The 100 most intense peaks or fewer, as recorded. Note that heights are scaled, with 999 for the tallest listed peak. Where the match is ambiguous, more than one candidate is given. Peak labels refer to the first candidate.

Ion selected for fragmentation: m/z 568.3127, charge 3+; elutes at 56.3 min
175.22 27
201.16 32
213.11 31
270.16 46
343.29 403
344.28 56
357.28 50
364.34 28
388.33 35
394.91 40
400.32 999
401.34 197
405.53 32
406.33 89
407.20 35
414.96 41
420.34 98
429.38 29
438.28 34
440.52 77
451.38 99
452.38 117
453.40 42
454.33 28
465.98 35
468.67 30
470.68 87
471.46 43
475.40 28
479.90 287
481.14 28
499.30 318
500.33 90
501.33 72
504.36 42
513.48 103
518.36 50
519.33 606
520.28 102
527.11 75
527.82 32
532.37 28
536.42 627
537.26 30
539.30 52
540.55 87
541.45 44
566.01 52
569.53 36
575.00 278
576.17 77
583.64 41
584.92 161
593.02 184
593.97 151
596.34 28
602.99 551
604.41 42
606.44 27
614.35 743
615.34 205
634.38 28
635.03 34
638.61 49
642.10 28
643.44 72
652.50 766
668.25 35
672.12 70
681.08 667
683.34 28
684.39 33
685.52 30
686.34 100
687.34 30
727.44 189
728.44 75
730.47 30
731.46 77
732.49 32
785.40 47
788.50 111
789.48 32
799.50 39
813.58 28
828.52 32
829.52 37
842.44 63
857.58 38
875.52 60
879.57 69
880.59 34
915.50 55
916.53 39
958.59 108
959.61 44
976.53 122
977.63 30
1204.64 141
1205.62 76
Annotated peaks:
175.22  y1 +R
343.29  y3 +PA
400.32  y4 +G
499.30  y5 +V
614.35  y6 +D
727.44  y7 +L
364.34  y7^2+
828.52  y8 +T
915.50  y9 +S
593.02  y12^2+ +PDG
406.33  b1 +(itraq8)-T
519.33  b2 +L
731.46  b4 +PD
788.50  b5 +G
875.52  b6 +S
976.53  b7 +T
1204.64  b9 +LD
602.99  b9^2+
652.50  b10^2+ +V
681.08  b11^2+ +G
596.34  y6-H2O
958.59  b7-H2O
479.90  b7-H2O^2+
536.42  b8-H2O^2+
401.34  y4 iso1
500.33  y5 iso1
520.28  b2 iso1
615.34  y6 iso1
728.44  y7 iso1
732.49  b4 iso1
789.48  b5 iso1
916.53  y9 iso1
959.61  b7-H2O iso1
977.63  b7 iso1
1205.62  b9 iso1
Candidate: (itraq8)-TLPDGSTLDVGPAR
Confidence in the match: 99%
Mods: an iTRAQ 8-plex tag on the N-terminus | Molecular formula: C66[13C]7H123N20[15N]O25 | Calculated mass: 1701.9204 Da | Mass error: -2.4 ppm | Explained intensity: 69% | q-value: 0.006 | Protein match: Beta-centractin (Actr1b, B2RYJ7) | Residues: 242-255 | Residues the ladder does not order: P3-D4, P12-A13

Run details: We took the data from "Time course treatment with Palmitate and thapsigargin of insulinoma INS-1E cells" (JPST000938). Species of origin: Rattus rattus. Experimental condition: material: INS-1E insulinoma cells; strain: INS-1E. The enzyme used for digestion was trypsin. Tandem mass spectra were obtained on LTQ Orbitrap Velos by means of CID fragmentation. MS2 resolution: low (0.5 m/z tolerance).